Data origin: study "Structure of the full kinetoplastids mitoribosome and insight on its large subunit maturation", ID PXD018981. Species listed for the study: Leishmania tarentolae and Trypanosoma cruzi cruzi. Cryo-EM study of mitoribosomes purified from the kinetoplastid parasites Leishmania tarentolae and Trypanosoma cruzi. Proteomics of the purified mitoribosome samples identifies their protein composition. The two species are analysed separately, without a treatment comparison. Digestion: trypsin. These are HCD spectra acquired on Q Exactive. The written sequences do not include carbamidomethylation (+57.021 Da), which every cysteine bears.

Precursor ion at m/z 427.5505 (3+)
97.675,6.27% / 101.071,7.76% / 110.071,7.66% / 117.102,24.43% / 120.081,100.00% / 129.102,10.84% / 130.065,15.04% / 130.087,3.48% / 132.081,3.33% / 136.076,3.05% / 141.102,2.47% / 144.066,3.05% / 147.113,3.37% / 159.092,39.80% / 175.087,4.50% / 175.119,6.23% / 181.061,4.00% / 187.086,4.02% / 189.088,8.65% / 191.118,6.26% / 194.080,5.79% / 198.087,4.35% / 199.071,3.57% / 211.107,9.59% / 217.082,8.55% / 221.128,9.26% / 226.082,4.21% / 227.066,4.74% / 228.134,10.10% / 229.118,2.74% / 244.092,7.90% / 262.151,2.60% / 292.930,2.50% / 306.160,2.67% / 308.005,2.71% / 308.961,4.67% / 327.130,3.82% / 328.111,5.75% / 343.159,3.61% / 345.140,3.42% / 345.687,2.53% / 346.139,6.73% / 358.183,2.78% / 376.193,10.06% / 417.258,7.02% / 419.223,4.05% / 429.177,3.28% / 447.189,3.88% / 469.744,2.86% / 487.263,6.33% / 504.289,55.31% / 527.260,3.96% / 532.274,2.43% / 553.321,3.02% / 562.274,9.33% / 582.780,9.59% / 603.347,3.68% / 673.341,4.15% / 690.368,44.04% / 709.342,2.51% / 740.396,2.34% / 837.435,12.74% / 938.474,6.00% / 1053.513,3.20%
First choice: VQDTFWSNRK
How sure: confident
Mods: none
Formula: C57H85N17O17
Mass error: -1.0 ppm
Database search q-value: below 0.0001
Protein: Uncharacterized protein (LtaPh_2824300, A0A640KLN4)
Species: Leishmania tarentolae
Precursor neutral mass: 1279.630 Da
Residues the ladder does not order: V1-Q2, N8-R9
Peak identities: {"y1": 147.113, "y3": 417.258, "y4": 504.289, "y5": 690.368, "y5^2": 345.687, "y6": 837.435, "y6^2": 419.223, "y7": 938.474, "y7^2": 469.744, "y8": 1053.513, "y8^2": 527.260, "b2": 228.134, "b3": 343.159, "y1-18": 129.102, "y1-17": 130.087, "y4-17": 487.263, "y5-17": 673.341, "y9-17^2": 582.780, "b2-17": 211.107, "DT-28 internal": 189.088, "DT-18 internal": 199.071, "DT internal": 217.082, "QD internal": 244.092, "QDT-18 internal": 327.130, "QDT internal": 345.140, "SNR internal": 358.183, "immonium Q": 101.071, "immonium F": 120.081, "immonium W": 159.092}